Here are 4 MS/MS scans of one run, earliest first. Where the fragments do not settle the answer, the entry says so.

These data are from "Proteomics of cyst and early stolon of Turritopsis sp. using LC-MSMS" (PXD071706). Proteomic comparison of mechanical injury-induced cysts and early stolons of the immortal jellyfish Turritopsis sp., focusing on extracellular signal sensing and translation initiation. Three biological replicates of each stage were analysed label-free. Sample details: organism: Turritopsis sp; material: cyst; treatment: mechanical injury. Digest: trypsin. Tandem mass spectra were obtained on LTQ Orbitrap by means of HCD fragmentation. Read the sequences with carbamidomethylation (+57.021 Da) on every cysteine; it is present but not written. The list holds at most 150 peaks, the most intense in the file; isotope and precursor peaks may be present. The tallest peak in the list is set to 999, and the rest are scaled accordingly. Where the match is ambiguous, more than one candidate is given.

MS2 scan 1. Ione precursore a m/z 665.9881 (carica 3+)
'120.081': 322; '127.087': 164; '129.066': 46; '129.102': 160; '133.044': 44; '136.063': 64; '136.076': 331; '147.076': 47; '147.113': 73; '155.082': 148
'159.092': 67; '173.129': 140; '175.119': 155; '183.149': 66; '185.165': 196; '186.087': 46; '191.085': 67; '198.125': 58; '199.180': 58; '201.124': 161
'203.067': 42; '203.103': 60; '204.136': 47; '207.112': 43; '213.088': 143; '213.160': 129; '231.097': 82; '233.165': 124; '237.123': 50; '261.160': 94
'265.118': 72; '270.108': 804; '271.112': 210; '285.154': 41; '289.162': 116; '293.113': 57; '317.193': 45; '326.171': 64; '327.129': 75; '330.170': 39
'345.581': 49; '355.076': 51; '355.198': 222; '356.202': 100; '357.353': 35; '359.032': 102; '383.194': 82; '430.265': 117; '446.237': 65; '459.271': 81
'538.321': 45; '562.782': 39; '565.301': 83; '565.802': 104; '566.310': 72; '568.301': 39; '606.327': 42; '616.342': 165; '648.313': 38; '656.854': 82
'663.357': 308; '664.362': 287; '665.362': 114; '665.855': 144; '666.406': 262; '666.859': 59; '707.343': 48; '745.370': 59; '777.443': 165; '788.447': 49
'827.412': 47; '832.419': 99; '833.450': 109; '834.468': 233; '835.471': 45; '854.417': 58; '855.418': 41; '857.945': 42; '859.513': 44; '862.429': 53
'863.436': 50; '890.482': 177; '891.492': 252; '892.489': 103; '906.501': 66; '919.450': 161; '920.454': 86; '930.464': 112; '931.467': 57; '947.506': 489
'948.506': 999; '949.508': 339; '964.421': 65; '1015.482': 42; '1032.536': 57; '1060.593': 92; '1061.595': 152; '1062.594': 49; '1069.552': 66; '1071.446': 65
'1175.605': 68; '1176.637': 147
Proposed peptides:
  LVSDEYEQLSSEGLEAAR	90%
Modifications: none
Observed mass: 1994.942 Da
Cleavage: one end was not made by the enzyme
Annotation: 136.076 is imm(Y), 175.119 is y1, 185.165 is a2, 213.160 is b2, 317.193 is y3, 446.237 is y4, 616.342 is y6, 832.419 is y8, 919.450 is y9, 920.454 is y9 13C, 964.421 is b8, 1032.536 is y10

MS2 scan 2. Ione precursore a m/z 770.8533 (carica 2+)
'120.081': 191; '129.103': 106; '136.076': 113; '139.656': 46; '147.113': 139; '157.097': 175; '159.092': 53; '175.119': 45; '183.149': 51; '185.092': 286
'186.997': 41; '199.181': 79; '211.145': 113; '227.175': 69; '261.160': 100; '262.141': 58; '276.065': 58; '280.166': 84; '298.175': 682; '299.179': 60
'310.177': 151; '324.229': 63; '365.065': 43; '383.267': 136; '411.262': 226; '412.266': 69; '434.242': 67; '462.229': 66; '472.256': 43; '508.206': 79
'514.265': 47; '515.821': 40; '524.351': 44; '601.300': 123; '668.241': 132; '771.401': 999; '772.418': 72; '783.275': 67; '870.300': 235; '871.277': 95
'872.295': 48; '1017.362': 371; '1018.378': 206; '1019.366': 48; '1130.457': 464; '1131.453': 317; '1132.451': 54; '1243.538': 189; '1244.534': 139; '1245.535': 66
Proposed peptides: no confident match
Observed mass: 1539.692 Da

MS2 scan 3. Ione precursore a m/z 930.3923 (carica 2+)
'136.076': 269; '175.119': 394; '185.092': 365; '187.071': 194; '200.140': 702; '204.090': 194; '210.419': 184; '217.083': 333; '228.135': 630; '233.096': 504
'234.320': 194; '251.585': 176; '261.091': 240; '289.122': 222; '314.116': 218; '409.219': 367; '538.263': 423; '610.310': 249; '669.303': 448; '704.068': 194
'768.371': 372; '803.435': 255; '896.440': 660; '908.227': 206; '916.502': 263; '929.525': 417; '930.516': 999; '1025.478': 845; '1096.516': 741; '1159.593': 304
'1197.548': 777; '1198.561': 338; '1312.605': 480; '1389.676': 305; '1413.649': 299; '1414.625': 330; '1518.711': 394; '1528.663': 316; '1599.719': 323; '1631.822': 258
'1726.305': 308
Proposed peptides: unknown
Observed mass: 1858.770 Da

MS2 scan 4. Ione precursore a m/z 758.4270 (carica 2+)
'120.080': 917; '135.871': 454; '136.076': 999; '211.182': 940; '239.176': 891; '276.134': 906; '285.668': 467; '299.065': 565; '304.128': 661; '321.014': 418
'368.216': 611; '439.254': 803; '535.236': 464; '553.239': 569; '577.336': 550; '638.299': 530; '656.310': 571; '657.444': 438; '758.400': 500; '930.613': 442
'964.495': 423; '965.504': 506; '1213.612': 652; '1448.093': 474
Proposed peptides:
  (+26)-VLEALTGQTPVFSK	40%
Observed mass: 1514.839 Da
Annotation: 120.080 is imm(F), 211.182 is a2, 239.176 is b2, 368.216 is b3, 439.254 is b4, 577.336 is y5, 964.495 is y9, 965.504 is y9 13C